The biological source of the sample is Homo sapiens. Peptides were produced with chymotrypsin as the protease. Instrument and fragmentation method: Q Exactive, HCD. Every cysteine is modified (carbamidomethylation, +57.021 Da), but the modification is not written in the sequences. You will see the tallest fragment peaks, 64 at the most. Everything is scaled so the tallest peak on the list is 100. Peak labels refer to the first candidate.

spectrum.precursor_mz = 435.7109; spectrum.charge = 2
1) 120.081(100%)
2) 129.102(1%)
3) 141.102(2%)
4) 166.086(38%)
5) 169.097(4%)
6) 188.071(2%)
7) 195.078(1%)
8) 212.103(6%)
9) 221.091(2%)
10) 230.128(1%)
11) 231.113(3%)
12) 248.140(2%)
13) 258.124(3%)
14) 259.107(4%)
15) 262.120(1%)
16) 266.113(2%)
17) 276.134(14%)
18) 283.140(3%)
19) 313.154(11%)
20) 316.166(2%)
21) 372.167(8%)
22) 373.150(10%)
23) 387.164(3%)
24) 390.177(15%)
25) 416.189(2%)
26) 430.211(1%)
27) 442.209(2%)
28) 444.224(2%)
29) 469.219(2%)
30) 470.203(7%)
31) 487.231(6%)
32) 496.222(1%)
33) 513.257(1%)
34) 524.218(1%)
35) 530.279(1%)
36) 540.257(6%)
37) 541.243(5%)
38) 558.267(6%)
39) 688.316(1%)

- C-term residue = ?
  The residue is phenylalanine (F).

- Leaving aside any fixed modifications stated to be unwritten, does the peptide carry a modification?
  No modifications to list.

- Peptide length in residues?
  The peptide is 7 residues long.

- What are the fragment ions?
  immonium F: 120.081
y1: 166.086
b3: 390.177
b2: 276.134
y2: 313.154
b3-NH3: 373.150
b3-H2O: 372.167
b4-NH3: 470.203
b5-H2O: 540.257
b5: 558.267
int(NP): 212.103
b4: 487.231
b5-NH3: 541.243
b2-NH3: 259.107
int(PA): 169.097
int(NPA): 283.140
b2-H2O: 258.124
a2: 248.140
b4-H2O: 469.219
int(PAF): 316.166
int(PA-CO): 141.102
int(FNPA): 430.211
int(FN): 262.120

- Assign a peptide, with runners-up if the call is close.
  QFNPAFF
Conf.: 99%

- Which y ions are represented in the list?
  y1 and y2.

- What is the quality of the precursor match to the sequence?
  The expected m/z is 435.7109, making the error +0.1 ppm.

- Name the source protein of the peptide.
  Eukaryotic translation initiation factor 3 subunit K (EIF3K, Q9UBQ5), residues 55 to 61.